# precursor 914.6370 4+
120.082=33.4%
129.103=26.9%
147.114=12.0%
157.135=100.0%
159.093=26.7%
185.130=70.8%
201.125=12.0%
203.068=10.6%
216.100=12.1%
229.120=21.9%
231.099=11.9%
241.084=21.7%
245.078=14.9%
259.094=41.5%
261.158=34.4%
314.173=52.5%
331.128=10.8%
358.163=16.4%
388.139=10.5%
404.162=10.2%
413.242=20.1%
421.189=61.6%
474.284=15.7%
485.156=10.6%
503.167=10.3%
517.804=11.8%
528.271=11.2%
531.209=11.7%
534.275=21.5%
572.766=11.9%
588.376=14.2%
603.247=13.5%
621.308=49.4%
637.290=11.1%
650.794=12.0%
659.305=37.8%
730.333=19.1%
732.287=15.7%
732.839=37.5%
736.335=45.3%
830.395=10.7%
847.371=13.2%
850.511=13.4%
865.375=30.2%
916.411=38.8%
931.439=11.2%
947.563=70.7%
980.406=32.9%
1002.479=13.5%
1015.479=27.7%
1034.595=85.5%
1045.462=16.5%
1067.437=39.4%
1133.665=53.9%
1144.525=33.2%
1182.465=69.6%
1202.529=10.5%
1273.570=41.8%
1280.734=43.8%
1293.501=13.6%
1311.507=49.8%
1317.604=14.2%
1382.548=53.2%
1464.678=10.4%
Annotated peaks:
- y1 +K, 147.114
- y2 +N, 261.158
- y3 +C[Carbamidomethyl], 421.189
- y4 +L, 534.275
- y5 +S, 621.308
- y6 +D, 736.335
- y7 +E, 865.375
- y8 +D, 980.406
- y9 +S, 1067.437
- y10 +D, 1182.465
- y11 +E, 1311.507
- y12 +A, 1382.548
- b2 +AI, 185.130
- b3 +E, 314.173
- b4 +V, 413.242
- b5 +D, 528.271
- b7 +SD, 730.333
- b8 +W, 916.411
- b9 +V, 1015.479
- b10 +E, 1144.525
- b11 +E, 1273.570
- y1-H2O, 129.103
- y3-NH3, 404.162
- y7-H2O, 847.371
- y11-H2O, 1293.501
- a2, 157.135
- int. SL, 201.125
- int. DS, 203.068
- int. SQ, 216.100
- int. EV, 229.120
- int. EE-CO, 231.099
- int. EE-H2O, 241.084
- int. ED, 245.078
- int. EE, 259.094
- int. DSQ, 331.128
- int. VEE, 358.163
- int. EEE, 388.139
- int. EEED, 503.167
- immonium W, 159.093
Suggested sequence: AIEVDSDWVEELAVEEEDSQAEDSDEDSLC[Carbamidomethyl]NK (prob. 99%)
Modifications: carbamidomethylation on C30; Elemental formula: C149H227N37O68S; Calculated monoisotopic mass: 3654.5163 Da; Mass error: +0.7 ppm; Share of listed intensity explained: 67%; Bonds covered: 21 of 31; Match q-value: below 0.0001; Precursor neutral mass: 3654.519 Da; Order not shown by the fragments: A1-I2, S6-D7, L12-Q20

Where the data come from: enzyme=trypsin. Note that the data were acquired on Orbitrap Exploris 480 with HCD fragmentation.